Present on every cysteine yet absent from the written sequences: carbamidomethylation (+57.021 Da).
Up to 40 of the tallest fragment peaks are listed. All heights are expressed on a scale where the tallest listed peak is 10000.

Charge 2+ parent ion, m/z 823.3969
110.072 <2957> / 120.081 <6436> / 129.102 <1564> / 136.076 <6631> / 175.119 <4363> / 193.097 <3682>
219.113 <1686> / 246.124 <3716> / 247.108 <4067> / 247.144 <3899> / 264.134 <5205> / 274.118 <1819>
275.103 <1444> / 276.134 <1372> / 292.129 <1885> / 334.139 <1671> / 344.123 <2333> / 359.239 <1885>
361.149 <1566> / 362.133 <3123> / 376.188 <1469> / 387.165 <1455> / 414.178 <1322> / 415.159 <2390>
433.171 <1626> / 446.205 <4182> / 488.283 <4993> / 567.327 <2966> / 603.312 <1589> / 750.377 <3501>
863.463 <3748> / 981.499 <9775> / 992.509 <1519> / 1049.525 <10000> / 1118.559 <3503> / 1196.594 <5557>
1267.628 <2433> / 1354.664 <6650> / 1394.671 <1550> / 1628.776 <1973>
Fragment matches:
175.119  y1
359.239  y3
488.283  y4
603.312  y5
750.377  y6
863.463  y7
992.509  y8
1049.525  y9
1196.594  y10
1267.628  y11
1354.664  y12
292.129  b2
274.118  b2-H2O
275.103  b2-NH3
361.149  b3-H2O
362.133  b3-NH3
433.171  b4-NH3
264.134  a2
219.113  int AF
276.134  int AFG
334.139  int FGE
376.188  int LFD
120.081  immonium F
136.076  immonium Y
Putative peptide: QYSAFGELFDEAIR 0.99
Molecular formula: C75H108N18O24
Monoisotopic mass: 1644.7784 Da
Bonds covered: 11 of 13
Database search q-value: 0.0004
Neutral mass: 1644.779 Da
Order not fixed by the main ion series: Q1-Y2, A12-I13

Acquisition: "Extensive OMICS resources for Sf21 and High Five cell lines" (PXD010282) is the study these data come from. The study's record names Spodoptera frugiperda and Trichoplusia ni. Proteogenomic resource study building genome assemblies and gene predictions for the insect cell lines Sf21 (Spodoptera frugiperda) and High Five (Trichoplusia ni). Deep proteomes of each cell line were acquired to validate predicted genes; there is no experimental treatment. The sample: strain: Sf21; material: cells; extract: tryptic peptides, high pH reversed-phase prefractionated; method: MaxQuant Andromeda peak list, HCD FTMS. The peptides result from digestion with trypsin. The software merged each recognised isotope cluster into one peak at charge 1.